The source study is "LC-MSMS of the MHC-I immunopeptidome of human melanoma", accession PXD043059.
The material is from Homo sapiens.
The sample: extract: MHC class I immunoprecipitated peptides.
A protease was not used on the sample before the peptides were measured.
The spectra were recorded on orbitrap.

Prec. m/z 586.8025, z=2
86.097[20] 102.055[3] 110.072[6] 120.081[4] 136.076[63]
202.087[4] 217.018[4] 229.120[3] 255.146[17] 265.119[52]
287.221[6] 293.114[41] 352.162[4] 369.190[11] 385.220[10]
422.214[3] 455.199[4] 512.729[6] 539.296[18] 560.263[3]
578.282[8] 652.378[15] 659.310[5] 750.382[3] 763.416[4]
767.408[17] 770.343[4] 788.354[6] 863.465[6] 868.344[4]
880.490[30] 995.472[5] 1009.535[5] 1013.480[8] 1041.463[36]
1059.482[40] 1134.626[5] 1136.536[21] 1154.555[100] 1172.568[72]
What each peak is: 255.15: y(2) +HV, 369.19: y(3) +N, 539.30: y(5) +GL, 652.38: y(6) +L, 767.41: y(7) +D, 880.49: y(8) +L, 1009.54: y(9) +E, 293.11: b(2) +YE, 352.16: y(3)-NH3, 750.38: y(7)-NH3, 863.47: y(8)-NH3, 265.12: a(2), 229.12: internal LD, 422.21: internal GLNH, 86.10: Imm-L/I, 102.06: Imm-E, 110.07: Imm-H, 136.08: Imm-Y
Proposed sequence: YELDLGLNHV
Probability correct: 0.99
Calculated mass: 1171.5873 Da
Intensity explained: 47%
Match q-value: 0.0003
Taxon: Homo sapiens
Neutral mass: 1171.590 Da
Residues whose order the peaks leave open: G6-L7, H9-V10